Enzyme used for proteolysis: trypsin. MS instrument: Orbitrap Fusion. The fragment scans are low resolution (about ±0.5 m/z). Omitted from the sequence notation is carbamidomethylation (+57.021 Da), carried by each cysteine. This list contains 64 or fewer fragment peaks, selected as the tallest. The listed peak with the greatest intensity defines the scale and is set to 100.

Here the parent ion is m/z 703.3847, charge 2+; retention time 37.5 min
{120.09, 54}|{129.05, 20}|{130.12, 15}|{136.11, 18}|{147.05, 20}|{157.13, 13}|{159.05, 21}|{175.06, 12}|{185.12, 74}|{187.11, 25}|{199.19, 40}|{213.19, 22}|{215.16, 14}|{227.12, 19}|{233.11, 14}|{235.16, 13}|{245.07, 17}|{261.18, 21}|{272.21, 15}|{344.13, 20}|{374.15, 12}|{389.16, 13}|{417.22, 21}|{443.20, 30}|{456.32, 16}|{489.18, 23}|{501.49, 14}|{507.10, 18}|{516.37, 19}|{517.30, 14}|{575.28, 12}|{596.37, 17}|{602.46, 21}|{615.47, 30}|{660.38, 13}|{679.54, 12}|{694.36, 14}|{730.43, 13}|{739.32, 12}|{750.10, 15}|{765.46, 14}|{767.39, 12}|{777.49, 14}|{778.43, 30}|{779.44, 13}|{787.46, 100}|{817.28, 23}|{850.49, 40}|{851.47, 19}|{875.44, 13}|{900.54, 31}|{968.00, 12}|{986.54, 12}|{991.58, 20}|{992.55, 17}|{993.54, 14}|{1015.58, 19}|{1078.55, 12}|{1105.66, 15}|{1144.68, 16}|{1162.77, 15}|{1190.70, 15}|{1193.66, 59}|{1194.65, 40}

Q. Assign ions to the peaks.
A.
* 120.09 = immonium F
* 129.05 = y1-H2O
* 147.05 = y1
* 185.12 = a2
* 213.19 = b2
* 389.16 = y3
* 443.20 = b4
* 517.30 = y4
* 694.36 = precursor-H2O^2+
* 850.49 = y7
* 851.47 = y7 iso1
* 1078.55 = y9
* 1193.66 = y10
* 1194.65 = y10 iso1

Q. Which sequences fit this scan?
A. VIDDLFSVQIEK
Assignment confidence: 99%
Close rivals: n/a

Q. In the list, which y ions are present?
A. y1, y3, y4, y7, y9 and y10.